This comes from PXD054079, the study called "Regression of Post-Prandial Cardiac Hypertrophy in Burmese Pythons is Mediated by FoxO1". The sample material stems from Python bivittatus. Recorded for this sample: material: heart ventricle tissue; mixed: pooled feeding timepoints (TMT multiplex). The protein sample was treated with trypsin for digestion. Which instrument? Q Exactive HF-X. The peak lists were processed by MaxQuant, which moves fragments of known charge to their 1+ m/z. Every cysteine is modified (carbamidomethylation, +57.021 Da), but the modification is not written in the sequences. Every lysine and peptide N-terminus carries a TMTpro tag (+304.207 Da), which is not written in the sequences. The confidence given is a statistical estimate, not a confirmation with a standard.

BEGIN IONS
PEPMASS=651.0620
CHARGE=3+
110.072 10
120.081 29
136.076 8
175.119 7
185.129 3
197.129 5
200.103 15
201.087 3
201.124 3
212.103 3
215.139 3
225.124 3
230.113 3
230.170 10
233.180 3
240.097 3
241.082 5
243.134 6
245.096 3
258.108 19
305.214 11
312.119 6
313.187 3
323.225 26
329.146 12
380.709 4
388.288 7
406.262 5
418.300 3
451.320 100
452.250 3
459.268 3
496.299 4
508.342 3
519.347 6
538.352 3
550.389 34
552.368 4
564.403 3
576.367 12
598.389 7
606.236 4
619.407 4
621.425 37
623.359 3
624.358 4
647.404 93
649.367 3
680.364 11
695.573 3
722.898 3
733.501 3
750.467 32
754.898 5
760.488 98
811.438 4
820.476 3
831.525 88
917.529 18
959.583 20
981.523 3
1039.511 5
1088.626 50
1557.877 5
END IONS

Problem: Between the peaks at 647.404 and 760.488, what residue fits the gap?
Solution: Taking the difference yields 113.084, in agreement with leucine or isoleucine (L/I), residue mass 113.084.

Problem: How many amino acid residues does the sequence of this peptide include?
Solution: 13 residues long.

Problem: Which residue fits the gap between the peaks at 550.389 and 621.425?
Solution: Gap 71.036: alanine (A), residue mass 71.037.

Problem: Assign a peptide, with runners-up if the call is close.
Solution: TLGALAQEIEAVK
Conf.: 99%

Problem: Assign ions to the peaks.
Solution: y_1 (451.320), b_5 (760.488), b_4 (647.404), b_6 (831.525), b_8 (1088.626), y_3 (621.425), y_2 (550.389), y_4 (750.467), b_7 (959.583), int QE (258.108), int AQ (200.103), int AQE (329.146), b_3 (576.367), intact tag (305.214), b_2 (519.347), int EI (243.134), b_1 (406.262), a_4 (619.407), int EI-H2O (225.124), int QE-H2O (240.097), int EI-CO (215.139), int EA (201.087), int LAQ (313.187), int AL (185.129), int QE-CO (230.113)

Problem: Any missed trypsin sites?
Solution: It has none.

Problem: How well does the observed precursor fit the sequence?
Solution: We calculate m/z 651.0622, so the error is -0.3 ppm.

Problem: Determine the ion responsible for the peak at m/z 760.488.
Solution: m/z 760.488 is assigned as b_5, that is, the first 5 residues (TLGAL), charge 1+.